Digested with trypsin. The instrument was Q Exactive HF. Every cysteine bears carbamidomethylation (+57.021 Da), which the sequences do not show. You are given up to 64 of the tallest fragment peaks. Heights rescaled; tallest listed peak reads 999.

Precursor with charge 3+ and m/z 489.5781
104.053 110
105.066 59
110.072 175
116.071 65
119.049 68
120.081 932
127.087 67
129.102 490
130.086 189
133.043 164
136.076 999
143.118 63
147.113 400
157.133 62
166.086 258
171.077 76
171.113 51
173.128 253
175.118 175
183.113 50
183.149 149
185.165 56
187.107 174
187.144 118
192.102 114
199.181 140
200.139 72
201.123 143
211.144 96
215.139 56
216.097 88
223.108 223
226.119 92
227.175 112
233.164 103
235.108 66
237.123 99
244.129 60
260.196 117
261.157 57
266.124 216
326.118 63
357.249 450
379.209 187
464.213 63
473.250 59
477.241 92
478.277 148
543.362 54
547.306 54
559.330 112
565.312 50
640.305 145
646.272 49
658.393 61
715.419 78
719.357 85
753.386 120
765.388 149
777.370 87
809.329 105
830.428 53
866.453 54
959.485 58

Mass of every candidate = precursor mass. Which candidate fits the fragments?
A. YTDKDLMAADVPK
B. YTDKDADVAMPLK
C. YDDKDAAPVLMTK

The peptide is YTDKDADVAMPLK (B). Matched b and y ion counts: 2 for A, 7 for B and 3 for C.

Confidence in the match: 0.99
Ions assigned: 136.076 (immonium Y) | 129.102 (y1-H2O) | 357.249 (y3) | 147.113 (y1) | 130.086 (y1-NH3) | 260.196 (y2) | 559.330 (y5) | 104.053 (immonium M) | 809.329 (b7) | 237.123 (a2) | 658.393 (y6) | 959.485 (y9)